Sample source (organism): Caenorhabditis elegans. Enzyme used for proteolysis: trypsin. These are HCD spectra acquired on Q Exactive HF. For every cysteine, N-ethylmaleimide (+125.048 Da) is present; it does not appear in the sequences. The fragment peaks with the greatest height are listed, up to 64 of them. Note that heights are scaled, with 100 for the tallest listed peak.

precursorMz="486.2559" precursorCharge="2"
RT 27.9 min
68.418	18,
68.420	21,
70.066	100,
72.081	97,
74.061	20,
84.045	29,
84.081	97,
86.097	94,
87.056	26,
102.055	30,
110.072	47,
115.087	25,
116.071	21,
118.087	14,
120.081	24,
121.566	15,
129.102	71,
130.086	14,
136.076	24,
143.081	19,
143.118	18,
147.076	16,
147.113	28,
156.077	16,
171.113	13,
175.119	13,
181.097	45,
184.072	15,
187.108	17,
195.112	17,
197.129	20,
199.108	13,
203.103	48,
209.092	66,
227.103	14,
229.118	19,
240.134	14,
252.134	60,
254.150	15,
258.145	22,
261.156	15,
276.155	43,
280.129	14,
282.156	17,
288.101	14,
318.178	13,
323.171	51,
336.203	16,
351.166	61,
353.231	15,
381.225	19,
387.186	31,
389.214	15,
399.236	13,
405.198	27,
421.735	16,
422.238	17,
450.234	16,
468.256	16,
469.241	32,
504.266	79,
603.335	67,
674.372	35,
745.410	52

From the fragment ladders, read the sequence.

Since the precursor at m/z 486.2559 has charge 2+, its neutral mass is 970.497 Da.

Series: y; read from: C-terminus; start: water plus a proton (19.018):
y1 147.113: +128.095 = K
y2 276.155: +129.042 = E
y3 405.198: +129.043 = E
y4 504.266: +99.068 = V
y5 603.335: +99.069 = V
y6 674.372: +71.037 = A
y7 745.410: +71.038 = A
End of the y ladder to MH+: 226.09 = a gap, perhaps E + P

Partial sequence: <gap 226.09>AAVVEEK.

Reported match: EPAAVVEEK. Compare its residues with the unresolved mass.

EP weighs 226.095, for the gap of 226.09.
The peptide's calculated mass is 970.497 Da.

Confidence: very high, 99%
Identified fragments: y1 = 147.113, y2 = 276.155, y3 = 405.198, y4 = 504.266, y5 = 603.335, y6 = 674.372, y7 = 745.410, y8^2 = 421.735, b2 = 227.103, y1-H2O = 129.102, y1-NH3 = 130.086, y2-H2O = 258.145, y3-H2O = 387.186, b2-H2O = 209.092, b3-H2O = 280.129, b4-H2O = 351.166, b5-H2O = 450.234, a1 = 102.055, a2 = 199.108, internal AA-CO = 115.087, internal AA = 143.081, internal AV-CO = 143.118, internal AV = 171.113, internal VE = 229.118, internal PAA = 240.134, imm. P = 70.066, imm. V = 72.081, imm. E-H2O = 84.045, imm. K-NH3 = 84.081, y8^2 iso1 = 422.238